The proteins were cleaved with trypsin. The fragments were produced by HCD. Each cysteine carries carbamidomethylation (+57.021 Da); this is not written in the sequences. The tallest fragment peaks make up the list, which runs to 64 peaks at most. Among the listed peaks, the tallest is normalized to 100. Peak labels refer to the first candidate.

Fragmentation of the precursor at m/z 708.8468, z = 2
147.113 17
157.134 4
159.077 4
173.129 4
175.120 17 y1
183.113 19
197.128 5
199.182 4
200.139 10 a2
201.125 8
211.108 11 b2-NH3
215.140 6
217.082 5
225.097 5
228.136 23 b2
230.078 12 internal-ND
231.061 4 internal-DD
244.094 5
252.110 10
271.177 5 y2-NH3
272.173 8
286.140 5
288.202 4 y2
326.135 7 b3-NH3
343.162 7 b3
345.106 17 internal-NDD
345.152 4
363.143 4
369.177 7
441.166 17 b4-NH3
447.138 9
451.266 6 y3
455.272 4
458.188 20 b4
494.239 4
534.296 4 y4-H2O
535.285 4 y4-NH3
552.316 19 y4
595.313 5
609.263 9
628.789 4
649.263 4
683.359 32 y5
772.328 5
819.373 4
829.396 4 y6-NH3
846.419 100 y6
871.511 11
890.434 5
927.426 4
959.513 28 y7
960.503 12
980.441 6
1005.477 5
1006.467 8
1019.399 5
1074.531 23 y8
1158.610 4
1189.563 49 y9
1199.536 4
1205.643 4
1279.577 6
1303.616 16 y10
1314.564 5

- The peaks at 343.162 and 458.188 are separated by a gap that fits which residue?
  Observed 115.026, residue mass 115.027, matched to aspartate (D).

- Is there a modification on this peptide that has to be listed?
  Nope.

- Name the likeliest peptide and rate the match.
  * LNDDIYMTYLR	0.99
Probable co-eluting peptide: HNEIDYMDVDDENFLPR (3+), giving b2 252.11, y2 272.17, b4 494.24, b5 609.26, b6 772.33, y7 890.43